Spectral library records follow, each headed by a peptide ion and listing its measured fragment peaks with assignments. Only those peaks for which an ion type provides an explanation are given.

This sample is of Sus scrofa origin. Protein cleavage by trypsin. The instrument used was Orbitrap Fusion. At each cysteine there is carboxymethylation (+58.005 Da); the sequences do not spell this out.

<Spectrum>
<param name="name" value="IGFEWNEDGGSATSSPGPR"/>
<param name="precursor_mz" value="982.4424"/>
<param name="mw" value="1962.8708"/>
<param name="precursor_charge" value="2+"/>
<mz>159.092 272.172 318.180 334.140 419.231 426.246 447.225 513.281 600.313 633.304 701.359 730.323 747.344 772.396 876.384 916.451 973.467 973.944 1088.498 1217.538 1331.584 1517.654</mz>
<intensity>10 16 15 20 10 53 27 23 27 24 41 15 9 32 11 26 97 24 100 69 95 42</intensity>
<assignment>"Imm-W" "y(2)" "b(3)" "GFE internal" "a(4)" "y(4)" "b(4)" "y(5)" "y(6)" "b(5)" "y(7)" "b(6)-NH3" "b(6)" "y(8)" "b(7)" "y(10)" "y(11)" "precursor-NH3²⁺" "y(12)" "y(13)" "y(14)" "y(15)"</assignment>
</Spectrum>
Est. probability: 0.99

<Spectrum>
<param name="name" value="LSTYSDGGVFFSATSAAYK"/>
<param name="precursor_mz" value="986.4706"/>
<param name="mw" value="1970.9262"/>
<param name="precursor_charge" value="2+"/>
<mz>237.123 265.119 284.161 310.176 381.214 447.220 452.248 539.284 640.336 711.364 798.401 862.404 877.406 945.470 1092.538 1191.596 1248.627 1305.645 1420.670 1507.707</mz>
<intensity>9 6 23 6 15 8 8 13 13 12 33 6 9 40 100 19 17 37 28 46</intensity>
<assignment>"TY-CO internal" "TY internal" "b(3)-H2O" "y(2)" "y(3)" "b(4)-H2O" "y(4)" "y(5)" "y(6)" "y(7)" "y(8)" "b(9)-H2O" "y(17)-H2O²⁺" "y(9)" "y(10)" "y(11)" "y(12)" "y(13)" "y(14)" "y(15)"</assignment>
</Spectrum>
Est. probability: 0.99

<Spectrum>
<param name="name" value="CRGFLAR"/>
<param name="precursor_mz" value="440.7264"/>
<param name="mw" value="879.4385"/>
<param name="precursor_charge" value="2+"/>
<mz>112.087 120.081 134.027 158.092 175.119 229.129 246.156 301.097 318.123 351.707 358.118 359.240 360.221 431.722 432.216 506.310 522.213 563.330 607.302 635.297 678.338 702.405 706.333</mz>
<intensity>9 17 16 29 100 19 16 29 15 16 7 20 17 20 45 15 23 97 18 45 29 7 46</intensity>
<assignment>"Imm-R-NH3" "Imm-F" "a(1)" "y(1)-NH3" "y(1)" "y(2)-NH3" "y(2)" "b(2)-NH3" "b(2)" "y(6)-NH3²⁺" "b(3)-NH3" "y(3)" "y(6)²⁺" "precursor-H2O²⁺" "precursor-NH3²⁺" "y(4)" "b(4)" "y(5)" "a(5)" "b(5)" "a(6)" "y(6)-NH3" "b(6)"</assignment>
</Spectrum>
Est. probability: 0.99

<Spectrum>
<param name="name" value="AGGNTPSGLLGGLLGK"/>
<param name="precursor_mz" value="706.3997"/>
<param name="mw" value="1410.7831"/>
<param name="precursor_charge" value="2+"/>
<mz>204.134 216.097 229.093 255.109 273.119 300.130 317.218 330.141 373.183 383.167 384.152 401.178 487.324 506.314 544.346 547.832 556.836 604.855 633.363 657.430 662.372 697.394 697.890 737.358 738.343 770.513 827.534 851.426 914.565 993.606 1011.617 1112.664</mz>
<intensity>9 2 2 3 3 6 6 2 3 13 9 15 3 9 13 3 3 3 2 10 2 15 17 2 2 2 8 2 9 3 100 9</intensity>
<assignment>"y(2)" "NT internal" "GGN internal" "GNT-H2O internal" "GNT internal" "b(4)" "y(3)" "GGNT internal" "a(5)" "b(5)-H2O" "b(5)-NH3" "b(5)" "y(5)" "y(11)²⁺" "y(6)" "y(12)-H2O²⁺" "y(12)²⁺" "y(13)-H2O²⁺" "y(14)-H2O²⁺" "y(7)" "y(15)-NH3²⁺" "precursor-H2O²⁺" "precursor-NH3²⁺" "b(9)-H2O" "b(9)-NH3" "y(8)" "y(9)" "b(10)-NH3" "y(10)" "y(11)-H2O" "y(11)" "y(12)"</assignment>
</Spectrum>
Est. probability: 0.99